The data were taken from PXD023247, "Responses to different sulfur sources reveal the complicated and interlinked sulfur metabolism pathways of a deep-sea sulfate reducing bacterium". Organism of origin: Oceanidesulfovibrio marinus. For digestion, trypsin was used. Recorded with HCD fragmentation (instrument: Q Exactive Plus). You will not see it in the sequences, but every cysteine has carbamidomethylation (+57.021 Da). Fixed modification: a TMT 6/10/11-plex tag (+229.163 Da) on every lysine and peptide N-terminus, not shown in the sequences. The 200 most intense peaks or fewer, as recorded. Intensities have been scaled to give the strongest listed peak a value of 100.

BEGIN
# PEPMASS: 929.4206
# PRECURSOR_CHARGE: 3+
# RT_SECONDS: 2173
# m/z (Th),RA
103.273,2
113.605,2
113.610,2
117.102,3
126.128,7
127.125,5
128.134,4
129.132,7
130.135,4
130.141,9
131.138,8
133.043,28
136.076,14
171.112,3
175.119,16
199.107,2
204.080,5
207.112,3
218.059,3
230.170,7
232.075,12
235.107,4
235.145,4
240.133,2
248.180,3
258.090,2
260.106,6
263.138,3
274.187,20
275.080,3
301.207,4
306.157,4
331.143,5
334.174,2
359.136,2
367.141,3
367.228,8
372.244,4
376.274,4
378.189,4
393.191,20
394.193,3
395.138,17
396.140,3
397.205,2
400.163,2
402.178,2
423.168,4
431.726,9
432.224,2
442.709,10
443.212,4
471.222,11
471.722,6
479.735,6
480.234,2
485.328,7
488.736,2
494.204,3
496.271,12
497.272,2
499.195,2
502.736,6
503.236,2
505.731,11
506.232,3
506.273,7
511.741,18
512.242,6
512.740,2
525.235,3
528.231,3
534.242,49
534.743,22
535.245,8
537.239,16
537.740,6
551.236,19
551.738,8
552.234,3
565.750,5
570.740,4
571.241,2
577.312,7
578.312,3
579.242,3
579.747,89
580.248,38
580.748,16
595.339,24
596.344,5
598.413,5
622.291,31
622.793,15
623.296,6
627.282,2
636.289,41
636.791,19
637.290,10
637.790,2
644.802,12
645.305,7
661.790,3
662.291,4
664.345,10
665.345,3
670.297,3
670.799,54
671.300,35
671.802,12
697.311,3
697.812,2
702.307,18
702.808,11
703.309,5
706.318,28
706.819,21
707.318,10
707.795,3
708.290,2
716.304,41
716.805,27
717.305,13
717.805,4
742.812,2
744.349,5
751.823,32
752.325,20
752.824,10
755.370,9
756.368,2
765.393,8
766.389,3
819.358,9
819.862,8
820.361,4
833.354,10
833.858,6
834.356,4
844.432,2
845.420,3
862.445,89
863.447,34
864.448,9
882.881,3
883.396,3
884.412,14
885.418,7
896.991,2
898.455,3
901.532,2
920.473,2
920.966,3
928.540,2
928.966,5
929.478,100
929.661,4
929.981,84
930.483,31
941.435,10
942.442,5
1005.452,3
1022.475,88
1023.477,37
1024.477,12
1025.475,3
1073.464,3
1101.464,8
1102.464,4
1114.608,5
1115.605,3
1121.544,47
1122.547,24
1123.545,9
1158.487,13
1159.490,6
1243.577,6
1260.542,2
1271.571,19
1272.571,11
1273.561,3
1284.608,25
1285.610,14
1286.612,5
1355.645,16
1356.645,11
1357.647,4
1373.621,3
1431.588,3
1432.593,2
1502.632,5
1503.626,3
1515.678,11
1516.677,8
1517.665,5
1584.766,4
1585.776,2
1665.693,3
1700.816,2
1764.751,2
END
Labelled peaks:
579.75	b8 2+
862.45	y8
1022.48	y9
1121.54	y10
716.30	b10 2+
636.29	b9 2+
580.25	b8 2+ isotope
1023.48	y9 isotope
863.45	y8 isotope
751.82	b11 2+
133.04	imm C(cam)
716.81	b10 2+ isotope
1284.61	y11
595.34	b3
1122.55	y10 isotope
393.19	y3
752.33	b11 2+ isotope
1271.57	b9
551.24	b7 2+
636.79	b9 2+ isotope
511.74	y9 2+
395.14	int CAY
1355.65	y12
175.12	y1
580.75	b8 2+ 2nd isotope
884.41	b5
1285.61	y11 isotope
136.08	imm Y
717.31	b10 2+ 2nd isotope
1158.49	b8
232.08	int CA
496.27	b2
1024.48	y9 2nd isotope
471.22	b6 2+
1272.57	b9 isotope
1356.65	y12 isotope
1515.68	y13
833.35	b12 2+
752.82	b11 2+ 2nd isotope
941.44	b6
442.71	b5 2+
637.29	b9 2+ 2nd isotope
664.35	y6
1123.55	y10 2nd isotope
755.37	b4
864.45	y8 2nd isotope
130.14	tag reporter
431.73	y8 2+
367.23	b1
1101.46	b7
765.39	y7
131.14	tag reporter
551.74	b7 2+ isotope
1516.68	y13 isotope
506.27	y4
230.17	whole tag
126.13	tag reporter
129.13	tag reporter
577.31	y5
885.42	b5 isotope
502.74	y9-H2O 2+
833.86	b12 2+ isotope
1159.49	b8 isotope
512.24	y9 2+ isotope
471.72	b6 2+ isotope
260.11	int VC
1243.58	a9
331.14	int CGL
204.08	int CA-CO
1286.61	y11 2nd isotope
596.34	b3 isotope
1502.63	b11
942.44	b6 isotope
127.13	tag reporter
235.15	int YV-CO
378.19	b4 2+
130.14	tag reporter
1357.65	y12 2nd isotope
1102.46	b7 isotope
717.81	b10 2+ 3rd isotope
235.11	int AY
443.21	b5 2+ isotope
570.74	b8-H2O 2+
834.36	b12 2+ 2nd isotope
128.13	tag reporter
423.17	int YVC
306.16	y2
394.19	y3 isotope
263.14	int YV
665.35	y6 isotope
218.06	int GC
171.11	int GL
1005.45	y9-NH3
1025.48	y9 3rd isotope
882.88	b13 2+
1665.69	b12
207.11	int AY-CO
396.14	int CAY isotope
275.08	int GCG
1503.63	b11 isotope
1073.46	a7
578.31	y5 isotope
766.39	y7 isotope
494.20	int CAYV
845.42	y8-NH3
359.14	int CPT
432.22	y8 2+ isotope
742.81	b11-H2O 2+
756.37	b4 isotope
512.74	y9 2+ 2nd isotope
844.43	y8-H2O
637.79	b9 2+ 3rd isotope
627.28	b9-H2O 2+
402.18	int GLCA
503.24	y9-H2O 2+ isotope
258.09	int CP
334.17	int AYV
497.27	b2 isotope
199.11	int PT
571.24	b8-H2O 2+ isotope
Likeliest peptide: HEVCEGCGLCAYVCPTSAISMR 0.99
Formula: C111[13C]4H185N32[15N]O37S5; Calculated mass: 2785.2317 Da; Mass error: +3.0 ppm; Matched intensity: 64%; Bond coverage: 21 of 21; Protein: (4Fe-4S)-binding protein (DQK91_17285, A0A6P1ZDW0); Location: 95-116; Taxon: Oceanidesulfovibrio marinus; Observed mass: 2785.240 Da; Residues whose order the peaks leave open: none